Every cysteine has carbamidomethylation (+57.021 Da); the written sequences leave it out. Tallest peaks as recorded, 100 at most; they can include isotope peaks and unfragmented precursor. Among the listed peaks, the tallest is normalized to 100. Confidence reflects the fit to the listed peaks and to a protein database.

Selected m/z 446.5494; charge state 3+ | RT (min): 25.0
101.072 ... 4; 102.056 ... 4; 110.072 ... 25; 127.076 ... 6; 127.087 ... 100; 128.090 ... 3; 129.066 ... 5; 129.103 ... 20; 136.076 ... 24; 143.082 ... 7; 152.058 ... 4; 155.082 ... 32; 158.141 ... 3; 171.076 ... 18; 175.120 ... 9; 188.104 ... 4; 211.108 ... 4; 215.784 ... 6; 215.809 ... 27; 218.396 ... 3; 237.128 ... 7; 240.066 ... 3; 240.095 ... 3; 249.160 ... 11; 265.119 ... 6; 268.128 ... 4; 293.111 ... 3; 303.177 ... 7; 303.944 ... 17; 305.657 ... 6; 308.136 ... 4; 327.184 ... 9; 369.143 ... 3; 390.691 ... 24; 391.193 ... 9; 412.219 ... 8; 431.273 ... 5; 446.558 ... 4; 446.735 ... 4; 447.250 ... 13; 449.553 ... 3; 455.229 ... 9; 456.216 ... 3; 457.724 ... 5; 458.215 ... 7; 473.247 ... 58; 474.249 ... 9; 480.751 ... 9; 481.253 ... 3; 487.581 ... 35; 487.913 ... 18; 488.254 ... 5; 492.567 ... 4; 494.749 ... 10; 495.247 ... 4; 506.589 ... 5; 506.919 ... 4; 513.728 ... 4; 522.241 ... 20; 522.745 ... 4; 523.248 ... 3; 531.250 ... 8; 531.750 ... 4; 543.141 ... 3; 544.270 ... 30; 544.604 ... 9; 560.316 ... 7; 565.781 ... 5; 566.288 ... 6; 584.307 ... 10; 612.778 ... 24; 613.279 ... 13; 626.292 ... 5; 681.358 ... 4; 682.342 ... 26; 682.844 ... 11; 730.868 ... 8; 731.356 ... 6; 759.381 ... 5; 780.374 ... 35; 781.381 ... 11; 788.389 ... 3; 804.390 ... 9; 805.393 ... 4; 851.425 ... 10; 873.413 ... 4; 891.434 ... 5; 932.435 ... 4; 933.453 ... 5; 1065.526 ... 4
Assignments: y1 +R at 175.120, y2 +Q at 303.177, y3 +K at 431.273, y4 +E at 560.316, y6 +DE at 804.390, y7 +Q at 932.435, y8(2+) +E at 531.250, y9(2+) +Y at 612.778, y7-H2O(2+) at 457.724, y7-NH3(2+) at 458.215, y8-H2O(2+) at 522.241, a2 at 249.160, Q immonium at 101.072, E immonium at 102.056, Y immonium at 136.076, y8-H2O(2+)+i at 522.745, y8-H2O(2+)+2i at 523.248, y8(2+)+i at 531.750, y9(2+)+i at 613.279, y6+i at 805.393
Likeliest peptide: IYEQDEEKQR (0.99)
Formula: C56H88N16O22
Error: +0.3 ppm
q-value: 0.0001

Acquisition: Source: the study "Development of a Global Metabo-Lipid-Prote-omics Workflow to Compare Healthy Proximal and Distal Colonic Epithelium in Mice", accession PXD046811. Taxon: Mus musculus. Sample conditions: genotype: wild type; health: healthy. The peptides come from proteins digested with trypsin. The spectra come from Q Exactive HF-X, and fragmentation was by HCD.